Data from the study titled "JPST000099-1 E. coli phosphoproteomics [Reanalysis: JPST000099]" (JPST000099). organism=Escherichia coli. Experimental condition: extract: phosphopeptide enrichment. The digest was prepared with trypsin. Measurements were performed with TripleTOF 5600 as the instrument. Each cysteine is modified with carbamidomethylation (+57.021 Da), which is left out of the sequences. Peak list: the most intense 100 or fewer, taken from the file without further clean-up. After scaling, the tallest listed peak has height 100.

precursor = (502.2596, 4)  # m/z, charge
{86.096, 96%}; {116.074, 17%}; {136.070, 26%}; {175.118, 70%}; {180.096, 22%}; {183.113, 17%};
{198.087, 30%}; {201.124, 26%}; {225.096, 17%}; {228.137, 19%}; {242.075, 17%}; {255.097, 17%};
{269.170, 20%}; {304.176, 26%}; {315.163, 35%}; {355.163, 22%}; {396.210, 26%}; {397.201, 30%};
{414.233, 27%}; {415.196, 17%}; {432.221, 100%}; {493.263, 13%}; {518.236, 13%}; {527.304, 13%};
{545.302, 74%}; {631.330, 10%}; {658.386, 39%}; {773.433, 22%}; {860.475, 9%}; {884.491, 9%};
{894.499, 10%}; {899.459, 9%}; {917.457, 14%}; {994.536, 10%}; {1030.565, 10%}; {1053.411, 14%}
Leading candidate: NTVVIM[+15.9949]TSNLGSDLIQER
Match confidence: 0.90
Other possibilities: none found
Modifications: oxidation on M6
Molecular formula: C83H144N24O31S
Intensity explained: 64%
Protein match: Chaperone protein ClpB (clpB, P63285)
Neutral mass: 2005.009 Da
Residues whose order the peaks leave open: N1-V3, I5-N9, G11-D13, Q16-E17
Matched peaks: {"175.12": "y1", "432.22": "y3", "545.30": "y4", "658.39": "y5", "917.46": "y8", "1030.57": "y9", "315.16": "b3", "414.23": "b4", "415.20": "y3-NH3", "527.30": "y4-H2O", "899.46": "y8-H2O", "198.09": "b2-H2O", "397.20": "b4-NH3", "183.11": "internal-TV-H2O", "201.12": "internal-TV", "86.10": "immonium L/I"}